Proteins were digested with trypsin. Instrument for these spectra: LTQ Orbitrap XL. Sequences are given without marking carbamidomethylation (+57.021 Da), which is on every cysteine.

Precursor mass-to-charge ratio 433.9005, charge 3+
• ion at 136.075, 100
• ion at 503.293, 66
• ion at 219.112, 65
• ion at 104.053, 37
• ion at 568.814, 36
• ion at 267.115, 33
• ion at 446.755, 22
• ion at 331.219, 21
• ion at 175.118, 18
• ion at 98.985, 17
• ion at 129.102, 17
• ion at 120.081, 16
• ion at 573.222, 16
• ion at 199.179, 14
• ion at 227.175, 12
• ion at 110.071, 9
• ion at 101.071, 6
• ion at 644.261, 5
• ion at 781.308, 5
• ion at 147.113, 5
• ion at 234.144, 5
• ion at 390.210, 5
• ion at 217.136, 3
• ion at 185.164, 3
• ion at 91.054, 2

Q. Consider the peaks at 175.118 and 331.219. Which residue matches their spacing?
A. The residue mass of arginine (R) is 156.101, which matches the gap of 156.101.

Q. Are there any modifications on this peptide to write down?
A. No.

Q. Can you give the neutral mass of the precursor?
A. It is 1298.680 Da, since (m/z − 1.00728) × 3 gives that value.

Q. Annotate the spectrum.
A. 175.12 is y(1) +R; 331.22 is y(2) +R; 390.21 is y(6)^2; 446.76 is y(7)^2 +L; 503.29 is y(8)^2 +L; 568.81 is y(9)^2 +M; 267.12 is a(2); 199.18 is internal LL-CO; 227.18 is internal LL; 104.05 is imm. M; 120.08 is imm. F; 136.08 is imm. Y

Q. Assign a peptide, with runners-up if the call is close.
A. YMLLVFSDRR, probability 0.99

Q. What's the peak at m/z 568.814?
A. At m/z 568.814: y(9)^2, corresponding to the last 9 residues (MLLVFSDRR), charge 2+.

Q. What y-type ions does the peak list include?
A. y1, y2, y6, y7, y8 and y9.